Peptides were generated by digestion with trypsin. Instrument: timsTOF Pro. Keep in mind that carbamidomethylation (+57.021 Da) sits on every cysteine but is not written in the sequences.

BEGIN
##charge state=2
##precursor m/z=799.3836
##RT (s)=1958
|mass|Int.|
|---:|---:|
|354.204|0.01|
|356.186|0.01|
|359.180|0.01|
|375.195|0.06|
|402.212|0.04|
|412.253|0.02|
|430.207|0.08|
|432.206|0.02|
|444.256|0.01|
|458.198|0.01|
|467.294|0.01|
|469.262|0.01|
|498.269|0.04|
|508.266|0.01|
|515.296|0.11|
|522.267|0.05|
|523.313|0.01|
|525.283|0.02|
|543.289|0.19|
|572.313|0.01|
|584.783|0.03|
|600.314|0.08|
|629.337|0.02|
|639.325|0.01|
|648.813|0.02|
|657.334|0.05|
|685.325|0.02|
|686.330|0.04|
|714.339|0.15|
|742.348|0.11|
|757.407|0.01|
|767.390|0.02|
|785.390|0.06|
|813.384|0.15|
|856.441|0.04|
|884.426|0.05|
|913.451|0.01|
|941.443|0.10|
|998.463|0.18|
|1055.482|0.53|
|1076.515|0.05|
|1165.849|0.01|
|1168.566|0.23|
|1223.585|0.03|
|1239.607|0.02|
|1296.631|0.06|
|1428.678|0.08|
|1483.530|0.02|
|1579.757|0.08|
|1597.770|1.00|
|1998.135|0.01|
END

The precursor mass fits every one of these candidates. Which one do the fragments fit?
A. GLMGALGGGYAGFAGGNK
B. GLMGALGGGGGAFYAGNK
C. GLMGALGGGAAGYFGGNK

Chosen: C (GLMGALGGGAAGYFGGNK).

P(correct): 99%
Fragment ions: 375.195 y4 | 522.267 y5 | 685.325 y6 | 742.348 y7 | 813.384 y8 | 884.426 y9 | 941.443 y10 | 998.463 y11 | 1055.482 y12 | 1168.566 y13 | 584.783 y13++ | 1239.607 y14 | 1296.631 y15 | 648.813 y15++ | 714.339 y16++ | 359.180 b4 | 430.207 b5 | 543.289 b6 | 600.314 b7 | 657.334 b8 | 785.390 b10 | 856.441 b11 | 913.451 b12 | 1076.515 b13 | 1223.585 b14 | 525.283 b6-H2O | 639.325 b8-H2O | 767.390 b10-H2O | 402.212 a5 | 515.296 a6 | 629.337 a8 | 1597.770 precursor